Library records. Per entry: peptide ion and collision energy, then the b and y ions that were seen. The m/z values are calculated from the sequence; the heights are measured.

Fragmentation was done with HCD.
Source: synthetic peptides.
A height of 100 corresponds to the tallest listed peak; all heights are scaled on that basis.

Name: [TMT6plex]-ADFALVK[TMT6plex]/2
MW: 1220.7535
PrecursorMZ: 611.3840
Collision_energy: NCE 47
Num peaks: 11
301.21 24 b1+
376.28 42 y1+
416.23 100 b2+
475.34 18 y2+
563.30 35 b3+
588.43 8 y3+
634.34 43 b4+
659.47 4 y4+
747.42 14 b5+
806.53 3 y5+
846.49 2 b6+

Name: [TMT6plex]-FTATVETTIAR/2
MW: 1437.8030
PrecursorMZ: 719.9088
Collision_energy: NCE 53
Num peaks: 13
175.12 100 y1+
246.16 16 y2+
359.24 10 y3+
377.24 54 b1+
460.29 10 y4+
478.29 43 b2+
549.32 52 b3+
561.34 12 y5+
650.37 64 b4+
749.44 12 b5+
789.45 2 y7+
878.48 11 b6+
961.53 3 y9+

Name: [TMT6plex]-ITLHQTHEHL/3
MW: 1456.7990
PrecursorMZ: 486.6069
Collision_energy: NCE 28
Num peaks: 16
132.10 10 y1+
269.16 58 y2+
347.73 42 b4++
398.20 13 y3+
411.76 48 b5++
444.30 26 b2+
451.22 29 y7++
462.28 16 b6++
530.81 16 b7++
535.26 10 y4+
557.39 100 b3+
595.33 97 b8++
636.31 32 y5+
663.86 29 b9++
694.44 35 b4+
764.37 29 y6+

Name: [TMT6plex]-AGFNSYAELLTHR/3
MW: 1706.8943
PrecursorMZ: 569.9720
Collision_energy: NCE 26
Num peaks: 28
120.08 3 F immonium
175.12 16 y1+
207.12 3 y3++
263.66 6 y4++
301.21 1 b1+
312.18 16 y2+
320.20 16 y5++
358.23 5 b2+
384.72 15 y6++
413.23 66 y3+
420.24 27 y7++
501.77 13 y8++
505.30 17 b3+
526.31 79 y4+
545.29 7 y9++
602.31 1 y10++
619.34 38 b4+
639.39 58 y5+
706.37 100 b5+
767.40 2 b12++
768.44 70 y6+
839.47 80 y7+
869.44 35 b6+
940.47 19 b7+
1002.54 11 y8+
1069.52 33 b8+
1089.57 3 y9+
1182.60 6 b9+

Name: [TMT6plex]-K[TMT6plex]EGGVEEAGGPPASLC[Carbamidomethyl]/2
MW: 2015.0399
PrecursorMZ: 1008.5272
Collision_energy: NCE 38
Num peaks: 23
179.05 22 y1+
292.13 6 y2+
379.16 1 y3+
547.25 8 y5+
587.43 13 b1+
629.86 18 b8++
644.31 30 y6+
658.37 36 b9++
686.88 100 b10++
701.33 1 y7+
716.47 9 b2+
735.40 25 b11++
773.49 3 b3+
783.93 3 b12++
819.45 5 b13++
830.51 6 b4+
862.96 2 b14++
929.58 7 b5+
1058.62 10 b6+
1187.67 12 b7+
1258.70 7 b8+
1315.73 11 b9+
1372.75 21 b10+

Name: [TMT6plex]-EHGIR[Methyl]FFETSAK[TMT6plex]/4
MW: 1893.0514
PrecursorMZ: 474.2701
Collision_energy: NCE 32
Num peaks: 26
224.16 5 y2++
248.64 10 b2++
267.68 3 y3++
277.15 4 b3++
328.53 1 b6+++
359.21 8 b1+
376.28 100 y1+
377.55 8 b7+++
410.23 1 y8+++
418.75 4 b5++
420.56 28 b8+++
447.31 86 y2+
454.25 7 b9+++
456.26 5 y6++
492.28 7 b6++
496.27 3 b2+
534.34 49 y3+
553.29 3 b3+
565.82 25 b7++
614.85 1 y8++
630.34 89 b8++
635.39 9 y4+
666.38 2 b4+
680.86 22 b9++
699.90 3 y10++
724.38 12 b10++